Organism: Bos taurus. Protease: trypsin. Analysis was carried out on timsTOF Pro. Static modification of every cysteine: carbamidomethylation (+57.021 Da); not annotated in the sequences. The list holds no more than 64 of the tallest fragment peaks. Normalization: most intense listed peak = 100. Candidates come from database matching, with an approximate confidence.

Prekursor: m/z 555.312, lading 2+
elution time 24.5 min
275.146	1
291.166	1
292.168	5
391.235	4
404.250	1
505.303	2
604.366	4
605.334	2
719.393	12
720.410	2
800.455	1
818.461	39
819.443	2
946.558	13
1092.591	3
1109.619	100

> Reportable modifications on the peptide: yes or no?
No modification to report.

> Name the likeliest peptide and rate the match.
YKVDVTLSGK - near certain

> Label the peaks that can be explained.
291.166 is y3 | 292.168 is b2 | 391.235 is b3 | 404.250 is y4 | 505.303 is y5 | 604.366 is y6 | 605.334 is b5 | 719.393 is y7 | 800.455 is y8-H2O | 818.461 is y8 | 946.558 is y9 | 1109.619 is parent

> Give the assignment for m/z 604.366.
m/z 604.366 represents y6, namely the last 6 residues (VTLSGK), charge 1+.

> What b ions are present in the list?
b2, b3 and b5.

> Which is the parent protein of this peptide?
Triacylglycerol lipase (PNLIP, E1BJQ9), residues 357 to 366; number of other genes with the same peptide: 1.

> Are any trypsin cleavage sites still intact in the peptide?
It contains 1, located after K2.